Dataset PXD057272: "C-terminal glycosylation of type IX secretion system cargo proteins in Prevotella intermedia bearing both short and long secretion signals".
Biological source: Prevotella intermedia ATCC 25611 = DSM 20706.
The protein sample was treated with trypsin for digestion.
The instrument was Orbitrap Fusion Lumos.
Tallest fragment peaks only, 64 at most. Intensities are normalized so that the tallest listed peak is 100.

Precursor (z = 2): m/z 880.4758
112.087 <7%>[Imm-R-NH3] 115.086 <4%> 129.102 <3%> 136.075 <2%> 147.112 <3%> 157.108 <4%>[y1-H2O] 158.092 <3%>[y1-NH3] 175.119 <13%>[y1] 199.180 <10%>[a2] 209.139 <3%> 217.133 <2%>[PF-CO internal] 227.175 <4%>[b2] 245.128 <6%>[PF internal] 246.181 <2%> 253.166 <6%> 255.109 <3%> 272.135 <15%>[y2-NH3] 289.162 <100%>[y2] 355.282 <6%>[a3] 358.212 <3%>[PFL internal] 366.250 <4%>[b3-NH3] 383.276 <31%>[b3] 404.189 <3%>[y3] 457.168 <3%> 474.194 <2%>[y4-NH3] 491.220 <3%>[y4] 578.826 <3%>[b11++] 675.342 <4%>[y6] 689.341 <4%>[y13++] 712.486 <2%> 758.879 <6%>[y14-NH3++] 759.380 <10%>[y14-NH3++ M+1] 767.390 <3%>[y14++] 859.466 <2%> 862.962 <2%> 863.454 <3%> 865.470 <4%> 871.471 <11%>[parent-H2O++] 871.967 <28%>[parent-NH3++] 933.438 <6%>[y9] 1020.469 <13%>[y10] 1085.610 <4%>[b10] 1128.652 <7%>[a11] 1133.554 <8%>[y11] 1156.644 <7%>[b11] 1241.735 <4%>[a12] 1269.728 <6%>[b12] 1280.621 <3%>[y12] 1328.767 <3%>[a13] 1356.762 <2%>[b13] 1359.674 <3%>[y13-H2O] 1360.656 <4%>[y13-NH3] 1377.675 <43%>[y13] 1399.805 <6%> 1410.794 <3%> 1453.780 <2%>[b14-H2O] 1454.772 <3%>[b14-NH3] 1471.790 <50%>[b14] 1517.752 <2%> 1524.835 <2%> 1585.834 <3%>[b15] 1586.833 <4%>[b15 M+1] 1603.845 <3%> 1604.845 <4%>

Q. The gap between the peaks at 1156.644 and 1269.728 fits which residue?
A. The residue matching the gap of 113.084 is leucine or isoleucine (L/I), residue mass 113.084.

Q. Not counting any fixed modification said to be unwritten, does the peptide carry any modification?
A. Nope.

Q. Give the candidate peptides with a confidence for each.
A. LLRPFLSGSNALSDNR
Estimated confidence: very strong, 99%
Lower-ranked matches: n/a